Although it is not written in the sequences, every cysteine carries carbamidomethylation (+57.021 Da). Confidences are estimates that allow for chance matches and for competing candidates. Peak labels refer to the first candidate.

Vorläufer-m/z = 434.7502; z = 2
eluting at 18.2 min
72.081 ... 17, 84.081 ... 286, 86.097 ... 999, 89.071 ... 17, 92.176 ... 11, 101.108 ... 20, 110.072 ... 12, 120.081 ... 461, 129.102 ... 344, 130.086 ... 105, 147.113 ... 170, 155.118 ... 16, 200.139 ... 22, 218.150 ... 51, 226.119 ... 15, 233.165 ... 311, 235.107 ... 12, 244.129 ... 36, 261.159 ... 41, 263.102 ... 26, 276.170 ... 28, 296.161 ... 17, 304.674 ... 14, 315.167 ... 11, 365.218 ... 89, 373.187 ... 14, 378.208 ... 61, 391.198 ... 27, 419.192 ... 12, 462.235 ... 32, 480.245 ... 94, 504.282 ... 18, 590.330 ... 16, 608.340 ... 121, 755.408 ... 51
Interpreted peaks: {"y1": 147.113, "y2": 218.150, "y3": 365.218, "y4": 480.245, "y5": 608.340, "y5 2+": 304.674, "y6": 755.408, "y6 2+": 378.208, "b2": 261.159, "b4": 504.282, "y1-H2O": 129.102, "y1-NH3": 130.086, "y2-H2O": 200.139, "y4-H2O": 462.235, "y5-H2O": 590.330, "y5-NH3 2+": 296.161, "b4-NH3 2+": 244.129, "a2": 233.165, "DF-CO internal": 235.107, "DF internal": 263.102, "FK internal": 276.170, "FKD internal": 391.198, "K-NH3 immonium": 84.081, "L/I immonium": 86.097, "K immonium": 101.108, "F immonium": 120.081}
Peptide: LFKDFAK (confidence 99%)
PTMs: none; Calculated mass: 867.4854 Da; Mass error: +0.5 ppm; Bonds covered: 6 of 6; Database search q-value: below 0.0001; Protein: Large ribosomal subunit protein uL10 (rplJ, B6ENR5); Location: 95-101; Species: Aliivibrio salmonicida; Order not fixed by the main ion series: none

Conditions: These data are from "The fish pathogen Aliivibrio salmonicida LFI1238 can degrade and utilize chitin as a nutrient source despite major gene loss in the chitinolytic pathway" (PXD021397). Derived from Aliivibrio salmonicida LFI1238. Proteins were subjected to digestion with trypsin. Mass spectrometer: Q Exactive. Fragmentation method: HCD.